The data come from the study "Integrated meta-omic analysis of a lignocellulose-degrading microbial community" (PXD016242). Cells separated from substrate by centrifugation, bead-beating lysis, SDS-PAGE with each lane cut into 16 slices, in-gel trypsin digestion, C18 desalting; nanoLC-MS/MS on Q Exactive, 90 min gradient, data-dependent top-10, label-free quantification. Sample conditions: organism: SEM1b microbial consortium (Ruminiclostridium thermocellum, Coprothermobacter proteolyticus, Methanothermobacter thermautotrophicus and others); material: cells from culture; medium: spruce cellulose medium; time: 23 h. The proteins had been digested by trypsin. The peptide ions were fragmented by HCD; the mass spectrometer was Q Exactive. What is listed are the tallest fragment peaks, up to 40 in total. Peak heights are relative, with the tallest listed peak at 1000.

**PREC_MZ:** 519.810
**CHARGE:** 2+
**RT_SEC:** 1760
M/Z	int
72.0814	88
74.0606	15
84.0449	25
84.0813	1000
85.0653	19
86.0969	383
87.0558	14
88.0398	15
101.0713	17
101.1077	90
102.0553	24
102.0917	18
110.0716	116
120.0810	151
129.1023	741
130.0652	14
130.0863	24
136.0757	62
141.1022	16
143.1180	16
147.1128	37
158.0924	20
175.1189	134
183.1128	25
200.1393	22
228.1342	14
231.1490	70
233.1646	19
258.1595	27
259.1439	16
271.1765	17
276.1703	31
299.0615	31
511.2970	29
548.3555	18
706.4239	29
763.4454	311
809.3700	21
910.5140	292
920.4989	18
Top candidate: KFGGTFLLR
Assignment confidence: high
Mods: none
Explained intensity: 64%
Bond coverage: 5 of 8
From protein: Glutamate--tRNA ligase (gltX, B5Y7R0)
Residues: 38-46
Neutral mass: 1037.605 Da
Peaks accounted for:
74.06 → imm T
84.08 → imm K-NH3
86.10 → imm L/I
101.11 → a1+
120.08 → imm F
158.09 → y1-NH3+
175.12 → y1+
258.16 → b2-H2O+
259.14 → b2-NH3+
271.18 → y2-NH3+
276.17 → b2+
511.30 → precursor-NH3++
548.36 → y4+
706.42 → y6+
763.45 → y7+
910.51 → y8+